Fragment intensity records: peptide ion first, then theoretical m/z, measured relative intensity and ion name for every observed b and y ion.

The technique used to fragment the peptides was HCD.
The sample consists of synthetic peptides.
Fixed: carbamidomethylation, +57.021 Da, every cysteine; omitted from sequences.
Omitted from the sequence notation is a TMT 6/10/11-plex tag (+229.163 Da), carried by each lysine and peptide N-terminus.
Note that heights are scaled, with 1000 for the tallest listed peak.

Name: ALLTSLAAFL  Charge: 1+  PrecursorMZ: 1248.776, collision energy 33
279.170:30 (y2),
301.207:590 (b1),
414.291:1000 (b2),
527.375:850 (b3),
628.423:610 (b4),
715.455:730 (b5),
828.539:450 (b6),
899.576:660 (b7),
970.613:360 (b8),
1117.682:40 (b9)

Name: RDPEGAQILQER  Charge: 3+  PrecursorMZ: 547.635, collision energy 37
175.119:462 (y1),
193.639:75 (b1++),
251.153:1000 (b2++),
273.156:25 (y4++),
299.679:38 (b3++),
304.162:50 (y2),
364.200:175 (b4++),
392.711:88 (b5++),
428.230:125 (b6++),
432.220:188 (y3),
492.259:587 (b7++),
501.298:125 (b2),
545.304:413 (y4),
548.801:363 (b8++),
570.804:38 (y10++),
605.343:200 (b9++),
658.388:275 (y5),
669.372:137 (b10++),
733.894:112 (b11++),
784.415:50 (b5),
786.447:150 (y6),
855.452:62 (b6),
857.484:88 (y7),
914.505:238 (y8),
983.511:88 (b7),
1043.548:25 (y9),
1096.595:25 (b8),
1140.601:438 (y10)

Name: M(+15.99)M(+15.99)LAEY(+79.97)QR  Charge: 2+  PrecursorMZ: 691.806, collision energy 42
175.119:1000 (y1),
303.178:130 (y2),
377.206:160 (b1),
524.241:50 (b2),
546.207:480 (y3),
637.325:40 (b3),
675.250:170 (y4),
746.287:510 (y5),
837.405:30 (b5),
859.371:340 (y6),
1006.406:20 (y7)

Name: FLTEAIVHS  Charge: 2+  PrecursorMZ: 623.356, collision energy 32
243.109:1000 (y2),
342.177:170 (y3),
377.239:80 (b1),
490.323:90 (b2),
526.298:20 (y5),
570.834:240 (b8++),
591.370:80 (b3),
720.413:220 (b4),
791.450:750 (b5),
904.534:790 (b6),
1003.603:660 (b7)

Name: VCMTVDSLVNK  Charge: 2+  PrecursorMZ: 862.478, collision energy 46
329.239:950 (b1),
376.276:440 (y1),
489.269:1000 (b2),
589.387:190 (y3),
620.310:460 (b3),
702.471:40 (y4),
721.357:420 (b4),
789.503:90 (y5),
820.426:120 (b5),
904.530:40 (y6),
935.453:590 (b6),
1022.485:190 (b7)

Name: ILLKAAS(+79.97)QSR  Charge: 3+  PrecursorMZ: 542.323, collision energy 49
175.119:730 (y1),
262.151:170 (y2),
343.254:1000 (b1),
390.210:90 (y3),
456.338:710 (b2),
463.844:640 (b4++),
499.362:310 (b5++),
534.881:90 (b6++),
569.422:320 (b3)

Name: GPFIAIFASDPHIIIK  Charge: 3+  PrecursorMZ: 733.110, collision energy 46
287.192:190 (b1),
376.276:780 (y1),
384.244:50 (b2),
426.797:40 (y5++),
489.360:670 (y2),
531.313:620 (b3),
602.444:820 (y3),
644.397:790 (b4),
715.434:1000 (b5),
715.528:200 (y4),
828.518:440 (b6),
852.587:40 (y5),
949.640:50 (y6),
975.586:120 (b7),
1046.624:50 (b8),
1133.656:20 (b9),
1248.683:130 (b10)

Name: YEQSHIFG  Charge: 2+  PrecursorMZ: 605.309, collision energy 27
223.108:30 (y2),
336.192:30 (y3),
437.716:1000 (b5++),
473.251:10 (y4),
494.258:560 (b6++),
522.276:10 (b2),
567.793:180 (b7++),
650.335:30 (b3),
737.367:120 (b4),
874.426:130 (b5)

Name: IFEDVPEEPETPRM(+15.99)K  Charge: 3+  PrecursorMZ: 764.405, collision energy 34
343.254:420 (b1),
376.276:90 (y1),
388.736:40 (y4++),
439.260:110 (y5++),
490.323:130 (b2),
523.311:20 (y2),
552.308:350 (y7++),
616.829:100 (y8++),
619.365:140 (b3),
729.877:150 (y10++),
734.392:1000 (b4),
779.411:110 (y11++),
833.461:480 (b5),
836.924:30 (y12++),
884.951:20 (b13++),
974.980:50 (y14++),
1059.556:110 (b7),
1103.608:10 (y7),
1188.599:110 (b8)

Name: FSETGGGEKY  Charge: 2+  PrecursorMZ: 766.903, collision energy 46
377.239:1000 (b1),
464.271:700 (b2),
539.339:400 (y2),
593.313:660 (b3),
668.382:80 (y3),
676.367:110 (b9++),
694.361:180 (b4),
725.403:110 (y4),
751.382:160 (b5),
782.425:90 (y5),
808.404:140 (b6),
839.446:140 (y6),
865.425:150 (b7),
940.494:100 (y7),
994.468:120 (b8),
1069.536:30 (y8),
1156.568:30 (y9)

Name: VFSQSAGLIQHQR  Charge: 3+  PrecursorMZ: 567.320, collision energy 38
175.119:380 (y1),
220.622:100 (y3++),
284.651:40 (y4++),
303.178:300 (y2),
329.239:380 (b1),
341.193:150 (y5++),
397.735:70 (y6++),
426.246:90 (y7++),
440.236:560 (y3),
461.764:70 (y8++),
476.307:620 (b2),
505.281:30 (y9++),
563.339:570 (b3),
568.295:1000 (y4),
681.379:820 (y5),
691.398:480 (b4),
778.430:310 (b5),
794.463:160 (y6),
849.467:140 (b6),
851.485:720 (y7),
906.488:680 (b7),
922.522:230 (y8),
1009.554:180 (y9),
1019.572:160 (b8),
1132.656:20 (b9)